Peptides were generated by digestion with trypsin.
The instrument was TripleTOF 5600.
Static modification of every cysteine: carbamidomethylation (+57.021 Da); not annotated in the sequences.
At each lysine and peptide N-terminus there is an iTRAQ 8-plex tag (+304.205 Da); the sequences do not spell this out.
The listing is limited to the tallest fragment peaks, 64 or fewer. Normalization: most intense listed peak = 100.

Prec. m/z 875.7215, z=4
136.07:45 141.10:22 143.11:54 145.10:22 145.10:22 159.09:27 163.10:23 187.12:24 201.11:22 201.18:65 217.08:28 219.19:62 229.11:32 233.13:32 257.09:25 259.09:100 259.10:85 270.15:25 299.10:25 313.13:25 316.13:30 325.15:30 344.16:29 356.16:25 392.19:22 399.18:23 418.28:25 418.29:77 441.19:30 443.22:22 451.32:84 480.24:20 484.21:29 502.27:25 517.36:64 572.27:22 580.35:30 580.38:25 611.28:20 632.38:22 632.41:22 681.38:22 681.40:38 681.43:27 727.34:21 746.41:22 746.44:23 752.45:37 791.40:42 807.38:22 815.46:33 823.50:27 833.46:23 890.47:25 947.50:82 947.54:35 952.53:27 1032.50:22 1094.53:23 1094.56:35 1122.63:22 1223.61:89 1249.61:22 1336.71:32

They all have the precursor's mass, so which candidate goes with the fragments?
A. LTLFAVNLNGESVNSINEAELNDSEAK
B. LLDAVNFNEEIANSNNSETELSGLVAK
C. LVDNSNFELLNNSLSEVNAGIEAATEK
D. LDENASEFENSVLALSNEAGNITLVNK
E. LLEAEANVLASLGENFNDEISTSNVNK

The peptide is LVDNSNFELLNNSLSEVNAGIEAATEK (C).

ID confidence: 99%
Peaks accounted for: 451.32 y(1), 580.35 y(2), 681.40 y(3), 752.45 y(4), 823.50 y(5), 952.53 y(6), 1122.63 y(8), 418.29 b(1), 517.36 b(2), 746.44 b(4), 833.46 b(5), 947.50 b(6), 1094.56 b(7), 1223.61 b(8), 1336.71 b(9), 815.46 b(5)-H2O, 316.13 int NSN